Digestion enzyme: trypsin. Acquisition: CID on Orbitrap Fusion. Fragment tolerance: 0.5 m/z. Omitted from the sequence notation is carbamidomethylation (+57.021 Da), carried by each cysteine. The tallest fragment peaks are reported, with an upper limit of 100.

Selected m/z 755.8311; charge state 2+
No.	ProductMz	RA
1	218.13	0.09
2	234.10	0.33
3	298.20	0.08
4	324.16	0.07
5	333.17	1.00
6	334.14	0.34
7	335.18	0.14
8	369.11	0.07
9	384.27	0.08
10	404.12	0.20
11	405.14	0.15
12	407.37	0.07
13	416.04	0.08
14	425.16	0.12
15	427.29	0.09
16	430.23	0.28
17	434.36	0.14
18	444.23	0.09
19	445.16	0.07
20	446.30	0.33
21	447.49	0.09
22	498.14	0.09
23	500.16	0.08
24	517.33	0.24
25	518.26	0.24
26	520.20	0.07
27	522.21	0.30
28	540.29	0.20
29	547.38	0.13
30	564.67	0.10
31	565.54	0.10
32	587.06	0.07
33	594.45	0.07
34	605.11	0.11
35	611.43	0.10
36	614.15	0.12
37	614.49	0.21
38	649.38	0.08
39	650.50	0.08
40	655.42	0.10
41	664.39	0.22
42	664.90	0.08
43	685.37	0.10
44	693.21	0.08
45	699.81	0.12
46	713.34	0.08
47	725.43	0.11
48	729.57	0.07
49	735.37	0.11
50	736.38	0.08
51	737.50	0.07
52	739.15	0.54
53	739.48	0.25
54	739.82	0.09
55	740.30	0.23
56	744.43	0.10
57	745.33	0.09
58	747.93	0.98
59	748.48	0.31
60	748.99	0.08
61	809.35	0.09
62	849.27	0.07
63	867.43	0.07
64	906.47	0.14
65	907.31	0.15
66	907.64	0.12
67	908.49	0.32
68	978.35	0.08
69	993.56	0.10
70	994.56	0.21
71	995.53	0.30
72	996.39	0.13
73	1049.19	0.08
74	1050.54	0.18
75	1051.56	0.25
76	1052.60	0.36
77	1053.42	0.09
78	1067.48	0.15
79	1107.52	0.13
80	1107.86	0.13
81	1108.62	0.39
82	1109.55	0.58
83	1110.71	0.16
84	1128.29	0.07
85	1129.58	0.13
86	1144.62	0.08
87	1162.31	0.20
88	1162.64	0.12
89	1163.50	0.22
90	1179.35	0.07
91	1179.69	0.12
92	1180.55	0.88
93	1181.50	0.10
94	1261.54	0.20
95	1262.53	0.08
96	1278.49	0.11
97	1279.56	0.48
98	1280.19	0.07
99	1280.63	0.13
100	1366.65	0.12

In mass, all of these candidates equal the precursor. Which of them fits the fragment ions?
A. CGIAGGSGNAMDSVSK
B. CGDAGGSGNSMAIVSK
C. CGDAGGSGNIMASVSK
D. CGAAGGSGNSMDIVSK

Answer B: CGDAGGSGNSMAIVSK.

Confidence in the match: 99%
Labelled peaks: 218.13 -> b2, 234.10 -> y2, 333.17 -> y3, 404.12 -> b4, 446.30 -> y4, 447.49 -> y4 isotope, 500.16 -> b6-H2O, 517.33 -> y5, 587.06 -> b7-H2O, 605.11 -> b7, 735.37 -> y7, 906.47 -> y9, 993.56 -> y10, 1050.54 -> y11, 1107.52 -> y12